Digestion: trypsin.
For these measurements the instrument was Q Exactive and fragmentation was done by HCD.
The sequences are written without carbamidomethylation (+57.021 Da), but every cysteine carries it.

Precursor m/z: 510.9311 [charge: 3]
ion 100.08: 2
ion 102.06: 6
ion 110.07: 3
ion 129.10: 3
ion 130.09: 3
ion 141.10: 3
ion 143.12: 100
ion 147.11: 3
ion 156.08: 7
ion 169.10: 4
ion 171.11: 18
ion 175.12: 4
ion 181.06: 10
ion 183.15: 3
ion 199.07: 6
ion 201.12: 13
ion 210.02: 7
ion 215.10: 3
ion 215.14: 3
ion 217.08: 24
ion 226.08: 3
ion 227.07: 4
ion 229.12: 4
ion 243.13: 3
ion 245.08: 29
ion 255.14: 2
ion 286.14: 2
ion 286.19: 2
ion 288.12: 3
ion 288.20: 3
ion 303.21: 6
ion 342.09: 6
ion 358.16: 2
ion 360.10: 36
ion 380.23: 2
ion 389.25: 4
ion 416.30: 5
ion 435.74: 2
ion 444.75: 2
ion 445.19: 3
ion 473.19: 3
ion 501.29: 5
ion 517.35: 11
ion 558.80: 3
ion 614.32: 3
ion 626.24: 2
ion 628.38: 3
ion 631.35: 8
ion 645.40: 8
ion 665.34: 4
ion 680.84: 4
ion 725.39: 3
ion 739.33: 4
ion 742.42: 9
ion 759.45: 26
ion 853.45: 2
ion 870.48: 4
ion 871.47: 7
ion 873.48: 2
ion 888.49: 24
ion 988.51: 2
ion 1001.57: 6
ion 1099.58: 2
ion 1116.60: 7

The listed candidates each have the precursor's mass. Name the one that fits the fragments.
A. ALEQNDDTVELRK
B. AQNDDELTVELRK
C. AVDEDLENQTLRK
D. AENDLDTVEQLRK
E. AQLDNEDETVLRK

AVDEDLENQTLRK, candidate C. Tally of matched b and y ions: 3 for A, 3 for B, 16 for C, 3 for D and 3 for E.

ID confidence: 99%
Peak annotations: imm E at 102.06, y1-H2O at 129.10, y1-NH3 at 130.09, a2 at 143.12, y1 at 147.11, b2 at 171.11, internal-DL-CO at 201.12, internal-VD at 215.10, internal-TL at 215.14, internal-DE-CO at 217.08, internal-DE-H2O at 227.07, internal-DL at 229.12, internal-LE at 243.13, internal-DE at 245.08, b3 at 286.14, y2-NH3 at 286.19, y2 at 303.21, internal-DED-H2O at 342.09, internal-EDL at 358.16, internal-DED at 360.10, y6 2+ at 380.23, y3 at 416.30, y7-H2O 2+ at 435.74, y7 2+ at 444.75, internal-DEDL at 473.19, y8 2+ at 501.29, y4 at 517.35, y9 2+ at 558.80, y10-H2O 2+ at 614.32, y5-NH3 at 628.38, y5 at 645.40, y11 2+ at 680.84, y6-NH3 at 742.42, y6 at 759.45, y7-H2O at 870.48, y7-NH3 at 871.47, y7 at 888.49, y8 at 1001.57, y9-NH3 at 1099.58, y9 at 1116.60